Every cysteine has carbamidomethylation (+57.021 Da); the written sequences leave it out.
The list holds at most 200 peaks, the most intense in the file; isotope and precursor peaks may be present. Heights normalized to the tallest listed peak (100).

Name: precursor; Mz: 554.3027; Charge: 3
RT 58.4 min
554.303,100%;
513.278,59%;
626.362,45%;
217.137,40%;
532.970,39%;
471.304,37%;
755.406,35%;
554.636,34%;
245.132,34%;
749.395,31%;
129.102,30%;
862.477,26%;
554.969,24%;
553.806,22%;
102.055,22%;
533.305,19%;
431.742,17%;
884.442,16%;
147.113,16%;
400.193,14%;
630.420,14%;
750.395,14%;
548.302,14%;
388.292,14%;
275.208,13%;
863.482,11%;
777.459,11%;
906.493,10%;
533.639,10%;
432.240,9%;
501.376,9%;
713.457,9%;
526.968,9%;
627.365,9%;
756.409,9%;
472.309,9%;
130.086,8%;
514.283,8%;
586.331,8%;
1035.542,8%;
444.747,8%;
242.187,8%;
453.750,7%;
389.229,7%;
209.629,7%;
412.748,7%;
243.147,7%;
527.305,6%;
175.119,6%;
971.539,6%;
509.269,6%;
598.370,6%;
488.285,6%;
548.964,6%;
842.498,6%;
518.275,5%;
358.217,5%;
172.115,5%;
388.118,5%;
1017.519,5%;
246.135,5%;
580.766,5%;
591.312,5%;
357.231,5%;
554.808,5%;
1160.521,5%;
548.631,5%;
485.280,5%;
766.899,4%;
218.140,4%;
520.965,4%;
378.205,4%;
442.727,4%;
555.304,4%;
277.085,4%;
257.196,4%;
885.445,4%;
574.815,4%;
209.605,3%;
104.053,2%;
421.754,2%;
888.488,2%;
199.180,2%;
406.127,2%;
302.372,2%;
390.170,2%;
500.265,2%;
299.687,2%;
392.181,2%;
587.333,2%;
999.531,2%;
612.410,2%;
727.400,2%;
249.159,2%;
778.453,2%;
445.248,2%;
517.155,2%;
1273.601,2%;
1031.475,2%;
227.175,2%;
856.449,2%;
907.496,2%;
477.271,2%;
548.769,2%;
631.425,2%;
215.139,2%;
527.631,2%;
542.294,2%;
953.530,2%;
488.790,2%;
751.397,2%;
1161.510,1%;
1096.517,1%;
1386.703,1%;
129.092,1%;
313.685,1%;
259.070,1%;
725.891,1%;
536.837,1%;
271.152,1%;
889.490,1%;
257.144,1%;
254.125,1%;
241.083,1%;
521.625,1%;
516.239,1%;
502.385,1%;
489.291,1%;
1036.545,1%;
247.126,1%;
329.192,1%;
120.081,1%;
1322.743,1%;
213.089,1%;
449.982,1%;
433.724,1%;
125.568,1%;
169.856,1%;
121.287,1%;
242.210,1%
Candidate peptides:
1. NRELLEEM[Oxidation]EILKK - 0.99
Chemical formula: C71H125N19O24S; Precursor error: -0.2 ppm; Bond coverage: 11 of 12; Taxon: Homo sapiens
Annotated peaks: p³⁺ 554.30, b4 513.28, b5 626.36, p-CH4SO³⁺ 532.97, b6 755.41, p³⁺+i 554.64, b12-NH3²⁺ 749.40, y1-H2O 129.10, p³⁺+2i 554.97, imm. E 102.06, p-CH4SO³⁺+i 533.31, b7 884.44, y1 147.11, b3 400.19, y5 630.42, p-H2O³⁺ 548.30, y3 388.29, y2 275.21, y6 777.46, y7 906.49, p-CH4SO³⁺+2i 533.64, y4 501.38, y6-CH4SO 713.46, b5+i 627.37, b6+i 756.41, y1-NH3 130.09, b4+i 514.28, y8 1035.54, y7-H2O²⁺ 444.75, int(LK) 242.19, y7²⁺ 453.75, y6²⁺ 389.23, y8-CH4SO 971.54, y8-H2O²⁺ 509.27, a5 598.37, p-H2O³⁺+2i 548.96, y7-CH4SO 842.50, y8²⁺ 518.28, int(EEM[Oxidation]-H2O) 388.12, y8-H2O 1017.52, b9²⁺ 580.77, y6-CH4SO²⁺ 357.23, b9 1160.52, p-H2O³⁺+i 548.63, a4 485.28, b6²⁺ 378.21, b7²⁺ 442.73, p³⁺+3i 555.30, int(EM[Oxidation]) 277.09, y2-H2O 257.20, b7+i 885.45, y9²⁺ 574.82, imm. M 104.05, y7-CH4SO²⁺ 421.75, y7-H2O 888.49, int(LL-CO) 199.18, int(EEM[Oxidation]) 406.13, int(M[Oxidation]EI) 390.17, y5-H2O 612.41, y7-H2O²⁺+i 445.25, b10 1273.60, b8 1031.48, int(LL) 227.18, a7 856.45, y7+i 907.50, y5+i 631.43, b11 1386.70, b5²⁺ 313.69, b2 271.15, y7-H2O+i 889.49, b4²⁺ 257.14, b2-NH3 254.13, b8²⁺ 516.24, y8+i 1036.55, b7-H2O²⁺ 433.72

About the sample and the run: The sample was obtained from Homo sapiens. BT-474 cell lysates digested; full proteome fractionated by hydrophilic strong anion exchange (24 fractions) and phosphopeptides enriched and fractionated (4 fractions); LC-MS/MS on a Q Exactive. Sample conditions: material: cultured breast cancer cells. The protein sample was treated with trypsin for digestion. Acquired with HCD fragmentation.